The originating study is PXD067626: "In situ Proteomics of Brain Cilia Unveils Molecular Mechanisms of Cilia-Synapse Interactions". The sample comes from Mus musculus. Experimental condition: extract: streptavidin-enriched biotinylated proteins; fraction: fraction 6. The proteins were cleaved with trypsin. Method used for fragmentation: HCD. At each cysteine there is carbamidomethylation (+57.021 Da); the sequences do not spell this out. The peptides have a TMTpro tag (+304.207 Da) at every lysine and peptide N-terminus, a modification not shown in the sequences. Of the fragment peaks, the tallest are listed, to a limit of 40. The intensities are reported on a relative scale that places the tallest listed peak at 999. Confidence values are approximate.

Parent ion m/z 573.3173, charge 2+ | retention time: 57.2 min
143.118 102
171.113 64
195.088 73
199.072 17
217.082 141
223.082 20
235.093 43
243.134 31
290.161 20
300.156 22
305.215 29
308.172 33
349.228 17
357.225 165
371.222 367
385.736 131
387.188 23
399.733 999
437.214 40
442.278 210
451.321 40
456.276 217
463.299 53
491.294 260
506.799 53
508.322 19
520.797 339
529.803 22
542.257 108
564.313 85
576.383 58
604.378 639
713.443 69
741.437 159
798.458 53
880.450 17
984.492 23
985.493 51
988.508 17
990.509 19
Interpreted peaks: y(2) +ES = 235.093, y(5) +HGL = 542.257, b(1) +W = 491.294, b(2) +L = 604.378, b(3) +H = 741.437, b(4) +G = 798.458, b(4)++ = 399.733, b(5)++ +L = 456.276, b(6)++ +E = 520.797, y(2)-H2O = 217.082, y(4)-H2O = 387.188, a(1) = 463.299, a(2) = 576.383, a(3) = 713.443, precursor-H2O++ = 564.313, internal GL-CO = 143.118, internal GL = 171.113, internal HG = 195.088, internal LE = 243.134, internal GLE = 300.156, internal LHG = 308.172, internal HGLE = 437.214, whole tag = 305.215
Candidates, best first:
#1 WLHGLES 0.98
Modified residues: only the fixed ones; Formula: C47[13C]7H81N11[15N]2O14; Calculated mass: 1144.6201 Da; Mass error: -0.1 ppm; Share of listed intensity explained: 75%; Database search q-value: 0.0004; Protein match: Spectrin beta chain, non-erythrocytic 1 (Sptbn1, Q62261); Protein positions: 1395-1401; Residues the ladder does not order: none